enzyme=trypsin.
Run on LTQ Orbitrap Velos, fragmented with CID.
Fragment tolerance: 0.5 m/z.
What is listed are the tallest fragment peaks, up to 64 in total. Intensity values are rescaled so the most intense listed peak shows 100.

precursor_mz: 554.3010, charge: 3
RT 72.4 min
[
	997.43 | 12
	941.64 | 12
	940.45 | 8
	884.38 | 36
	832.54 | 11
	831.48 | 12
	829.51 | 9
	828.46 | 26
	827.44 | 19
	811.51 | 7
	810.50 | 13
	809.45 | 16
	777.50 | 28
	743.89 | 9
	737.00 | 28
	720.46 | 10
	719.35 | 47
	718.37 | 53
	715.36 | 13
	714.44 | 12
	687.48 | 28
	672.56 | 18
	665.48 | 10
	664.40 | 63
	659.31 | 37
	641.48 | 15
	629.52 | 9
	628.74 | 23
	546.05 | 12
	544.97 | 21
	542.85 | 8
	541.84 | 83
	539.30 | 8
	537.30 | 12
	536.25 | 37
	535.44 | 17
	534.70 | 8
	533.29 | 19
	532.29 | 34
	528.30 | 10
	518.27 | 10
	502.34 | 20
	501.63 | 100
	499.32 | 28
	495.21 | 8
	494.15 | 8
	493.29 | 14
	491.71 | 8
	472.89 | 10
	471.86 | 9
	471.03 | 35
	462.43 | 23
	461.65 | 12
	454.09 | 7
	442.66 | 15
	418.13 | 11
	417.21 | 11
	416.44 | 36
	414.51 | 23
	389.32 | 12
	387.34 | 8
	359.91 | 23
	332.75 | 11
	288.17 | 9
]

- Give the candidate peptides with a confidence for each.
  TSLDELPQLYNVLR
Est. probability: 99%

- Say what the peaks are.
  288.17: y2
387.34: y3
664.40: y5
332.75: y5²⁺
777.50: y6
501.63: y8²⁺
737.00: y12²⁺
659.31: b6
884.38: b8
442.66: b8²⁺
499.32: b9²⁺
687.48: b12²⁺
743.89: b13²⁺
528.30: b5-H2O
518.27: a5
389.32: y6²⁺ or a4
665.48: y5 M+1

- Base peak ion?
  Peak m/z 501.63 -> y8²⁺: the last 8 residues (PQLYNVLR), charge 2+.

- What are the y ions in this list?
  y2, y3, y5, y6, y8 and y12.